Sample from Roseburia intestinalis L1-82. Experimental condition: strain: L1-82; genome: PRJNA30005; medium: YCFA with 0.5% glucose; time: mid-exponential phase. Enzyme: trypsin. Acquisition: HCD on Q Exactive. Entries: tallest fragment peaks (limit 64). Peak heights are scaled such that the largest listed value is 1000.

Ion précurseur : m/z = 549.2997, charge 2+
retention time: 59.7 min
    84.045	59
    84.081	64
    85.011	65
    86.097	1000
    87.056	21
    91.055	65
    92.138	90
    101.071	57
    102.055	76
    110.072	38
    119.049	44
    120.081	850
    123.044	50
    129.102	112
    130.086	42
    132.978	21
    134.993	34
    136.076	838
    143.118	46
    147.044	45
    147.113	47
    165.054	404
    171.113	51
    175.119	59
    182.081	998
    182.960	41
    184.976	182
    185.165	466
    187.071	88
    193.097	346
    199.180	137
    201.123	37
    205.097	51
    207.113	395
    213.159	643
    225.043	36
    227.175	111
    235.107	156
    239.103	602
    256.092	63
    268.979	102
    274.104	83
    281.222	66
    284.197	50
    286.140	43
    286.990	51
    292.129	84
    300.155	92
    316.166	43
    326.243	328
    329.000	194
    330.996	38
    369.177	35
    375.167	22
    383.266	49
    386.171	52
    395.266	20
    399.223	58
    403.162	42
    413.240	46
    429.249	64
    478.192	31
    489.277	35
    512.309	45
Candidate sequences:
- VLLIGESFGY [0.98]
Modifications: none
Mass error: +4.0 ppm
Share of listed intensity explained: 72%
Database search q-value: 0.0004
Protein: LUD domain-containing protein (RIL182_01604, C7G828)
Location: 204-213
Organism: Roseburia intestinalis
Precursor neutral mass: 1096.585 Da
Peak assignments:
- imm(E-18), 84.045
- imm(L/I), 86.097
- imm(E), 102.055
- imm(F), 120.081
- imm(Y), 136.076
- int(IG-28), 143.118
- int(IG), 171.113
- y1, 182.081
- a2, 185.165
- int(GE), 187.071
- int(LL-28), 199.180
- int(FG), 205.097
- int(SF-28), 207.113
- b2, 213.159
- int(LL), 227.175
- int(SF), 235.107
- y2, 239.103
- int(GES-18), 256.092
- int(GES), 274.104
- int(LIG), 284.197
- int(SFG), 292.129
- int(IGE), 300.155
- b3, 326.243
- y3, 386.171
- int(LIGE), 413.240